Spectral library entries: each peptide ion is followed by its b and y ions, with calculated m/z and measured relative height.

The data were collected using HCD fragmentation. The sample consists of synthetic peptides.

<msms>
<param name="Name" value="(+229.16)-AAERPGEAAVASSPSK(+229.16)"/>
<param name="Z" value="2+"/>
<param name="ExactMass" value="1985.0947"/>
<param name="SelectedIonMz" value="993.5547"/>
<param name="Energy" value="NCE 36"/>
<mz>301.21 372.24 376.28 463.31 501.29 560.36 626.85 647.39 657.39 670.36 713.88 734.42 743.41 762.40 805.46 805.92 843.45 904.53 940.50 975.57 1046.60 1082.58 1181.65 1252.68 1329.72 1339.72 1426.75</mz>
<i>0.130 0.110 0.420 0.030 0.150 1.000 0.070 0.330 0.400 0.060 0.080 0.260 0.490 0.040 0.260 0.030 0.050 0.090 0.260 0.110 0.190 0.050 0.050 0.050 0.180 0.050 0.080</i>
<ion>"b1" "b2" "y1" "y2" "b3" "y3" "b11(2+)" "y4" "b4" "b12(2+)" "b13(2+)" "y5" "y13(2+)" "b14(2+)" "y6" "b15(2+)" "y15(2+)" "y7" "b7" "y8" "y9" "b9" "b10" "b11" "y12" "b12" "b13"</ion>
</msms>

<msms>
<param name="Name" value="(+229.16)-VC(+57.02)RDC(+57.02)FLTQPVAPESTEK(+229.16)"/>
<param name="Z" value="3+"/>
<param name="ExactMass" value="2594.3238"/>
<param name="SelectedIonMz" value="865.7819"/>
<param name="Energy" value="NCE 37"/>
<mz>323.19 329.24 376.28 380.70 460.25 489.27 495.77 505.32 534.25 590.79 593.83 606.37 641.32 645.37 693.40 705.35 753.87 760.40 803.41 822.44 838.93 919.49 990.53 1067.50 1089.60 1180.58 1186.65 1281.63 1409.69</mz>
<i>0.020 0.080 0.560 0.190 0.250 0.020 0.070 0.260 0.150 0.220 0.030 0.230 0.300 0.020 0.580 1.000 0.260 0.060 0.220 0.190 0.090 0.870 0.320 0.020 0.050 0.050 0.170 0.070 0.070</i>
<ion>"b3(2+)" "b1" "y1" "b4(2+)" "y6(2+)" "b2" "y7(2+)" "y2" "b6(2+)" "b7(2+)" "y9(2+)" "y3" "b8(2+)" "b3" "y4" "b9(2+)" "b10(2+)" "b4" "b11(2+)" "y5" "b12(2+)" "y6" "y7" "b6" "y8" "b7" "y9" "b8" "b9"</ion>
</msms>

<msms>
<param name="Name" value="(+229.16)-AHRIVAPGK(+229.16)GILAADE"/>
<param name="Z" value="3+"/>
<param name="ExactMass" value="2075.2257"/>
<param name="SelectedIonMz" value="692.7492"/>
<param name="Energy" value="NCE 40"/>
<mz>148.06 263.09 297.69 301.21 334.12 354.23 403.76 438.27 439.28 594.37 694.95 707.45 723.46 780.00 806.52 836.54 872.06 877.56 888.52 1199.68</mz>
<i>1.000 0.947 0.947 0.474 0.210 0.368 0.526 0.316 0.526 0.474 0.210 0.158 0.842 0.947 0.263 0.579 0.263 0.526 0.368 0.316</i>
<ion>"y1" "y2" "b3(2+)" "b1" "y3" "b4(2+)" "b5(2+)" "b2" "b6(2+)" "b3" "b9(2+)" "b4" "b10(2+)" "b11(2+)" "b5" "b12(2+)" "b13(2+)" "b6" "y15(2+)" "y10"</ion>
</msms>

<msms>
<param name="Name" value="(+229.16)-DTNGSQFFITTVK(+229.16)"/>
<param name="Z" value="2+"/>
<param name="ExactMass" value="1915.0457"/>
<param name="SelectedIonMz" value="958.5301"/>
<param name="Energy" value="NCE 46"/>
<mz>345.20 376.28 446.24 475.34 560.29 576.39 617.31 677.44 704.34 790.52 832.40 937.59 979.47 1126.54 1239.62</mz>
<i>1.000 0.770 0.300 0.230 0.430 0.160 0.430 0.150 0.620 0.050 0.770 0.020 0.390 0.130 0.020</i>
<ion>"b1" "y1" "b2" "y2" "b3" "y3" "b4" "y4" "b5" "y5" "b6" "y6" "b7" "b8" "b9"</ion>
</msms>

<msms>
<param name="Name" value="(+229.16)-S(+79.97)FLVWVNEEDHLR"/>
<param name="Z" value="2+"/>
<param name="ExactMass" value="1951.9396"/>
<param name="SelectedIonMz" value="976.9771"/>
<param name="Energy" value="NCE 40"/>
<mz>175.12 288.20 397.17 425.26 540.29 657.32 669.33 798.37 912.42 1197.56 1296.63 1409.72 1556.79</mz>
<i>0.390 0.070 0.170 1.000 0.100 0.080 0.090 0.020 0.090 0.150 0.080 0.040 0.040</i>
<ion>"y1" "y2" "b1" "y3" "y4" "b3" "y5" "y6" "y7" "y9" "y10" "y11" "y12"</ion>
</msms>

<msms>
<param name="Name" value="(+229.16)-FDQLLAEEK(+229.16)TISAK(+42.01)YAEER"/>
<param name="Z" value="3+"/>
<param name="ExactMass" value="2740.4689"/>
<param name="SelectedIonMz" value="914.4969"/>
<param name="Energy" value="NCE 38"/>
<mz>175.12 304.16 377.24 433.20 492.27 504.24 620.32 667.30 733.41 766.94 783.94 817.46 837.41 846.49 848.46 874.01 908.45 912.98 917.53 948.50 953.04 995.48 1005.04 1038.09 1046.57 1061.58 1108.56 1119.62 1125.61 1175.61 1209.61 1219.66 1284.19</mz>
<i>0.640 0.700 0.250 0.080 1.000 0.130 0.390 0.130 0.390 0.180 0.160 0.170 0.080 0.270 0.150 0.090 0.120 0.040 0.250 0.100 0.100 0.240 0.060 0.070 0.120 0.060 0.090 0.020 0.090 0.090 0.130 0.030 0.090</i>
<ion>"y1" "y2" "b1" "y3" "b2" "y4" "b3" "y5" "b4" "b9(2+)" "y11(2+)" "b10(2+)" "y6" "b5" "y12(2+)" "b11(2+)" "y7" "y13(2+)" "b6" "y14(2+)" "b13(2+)" "y8" "y15(2+)" "b14(2+)" "b7" "y16(2+)" "y9" "b15(2+)" "y17(2+)" "b8" "y10" "b17(2+)" "b18(2+)"</ion>
</msms>

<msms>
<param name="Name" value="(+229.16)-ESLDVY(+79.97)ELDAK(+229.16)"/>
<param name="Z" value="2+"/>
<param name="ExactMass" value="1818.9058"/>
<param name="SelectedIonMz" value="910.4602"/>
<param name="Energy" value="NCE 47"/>
<mz>359.21 376.28 446.24 447.31 559.33 562.34 674.36 773.42 804.47 1016.45 1047.50 1145.50</mz>
<i>0.670 0.310 0.500 0.630 0.150 0.110 1.000 0.160 0.020 0.030 0.020 0.020</i>
<ion>"b1" "y1" "b2" "y2" "b3" "y3" "b4" "b5" "y5" "b6" "y6" "b7"</ion>
</msms>

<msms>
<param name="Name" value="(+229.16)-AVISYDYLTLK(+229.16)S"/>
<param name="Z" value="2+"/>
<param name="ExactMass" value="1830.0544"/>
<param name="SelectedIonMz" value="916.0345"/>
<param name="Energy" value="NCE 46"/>
<mz>301.21 400.28 463.31 513.36 576.39 600.39 677.44 763.46 790.52 878.48 953.59 1041.55 1154.63</mz>
<i>1.000 0.780 0.150 0.310 0.080 0.210 0.080 0.040 0.030 0.440 0.020 0.070 0.030</i>
<ion>"b1" "b2" "y2" "b3" "y3" "b4" "y4" "b5" "y5" "b6" "y6" "b7" "b8"</ion>
</msms>

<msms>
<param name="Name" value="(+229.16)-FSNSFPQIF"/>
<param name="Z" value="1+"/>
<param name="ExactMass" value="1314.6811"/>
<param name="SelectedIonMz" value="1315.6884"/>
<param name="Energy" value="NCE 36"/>
<mz>166.09 377.24 464.27 504.28 578.31 665.35 812.41 909.47 1037.53 1150.61</mz>
<i>0.040 0.330 0.240 0.050 0.680 1.000 0.430 0.060 0.160 0.020</i>
<ion>"y1" "b1" "b2" "y4" "b3" "b4" "b5" "b6" "b7" "b8"</ion>
</msms>

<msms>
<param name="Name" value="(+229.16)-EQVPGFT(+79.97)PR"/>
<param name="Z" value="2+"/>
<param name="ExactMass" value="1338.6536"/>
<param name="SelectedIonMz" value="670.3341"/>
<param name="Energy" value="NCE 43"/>
<mz>175.12 272.17 359.21 487.27 586.34 683.39 740.41 887.48</mz>
<i>0.440 1.000 0.410 0.910 0.440 0.020 0.130 0.030</i>
<ion>"y1" "y2" "b1" "b2" "b3" "b4" "b5" "b6"</ion>
</msms>

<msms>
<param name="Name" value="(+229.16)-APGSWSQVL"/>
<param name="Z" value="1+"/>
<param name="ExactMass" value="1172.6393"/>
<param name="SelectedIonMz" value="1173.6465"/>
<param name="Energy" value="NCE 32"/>
<mz>231.17 301.21 359.23 398.26 446.26 455.28 542.31 728.39 815.42 873.45 943.48 1042.55</mz>
<i>0.010 1.000 0.010 0.070 0.010 0.150 0.440 0.330 0.330 0.700 0.690 0.380</i>
<ion>"y2" "b1" "y3" "b2" "y4" "b3" "b4" "b5" "b6" "y8" "b7" "b8"</ion>
</msms>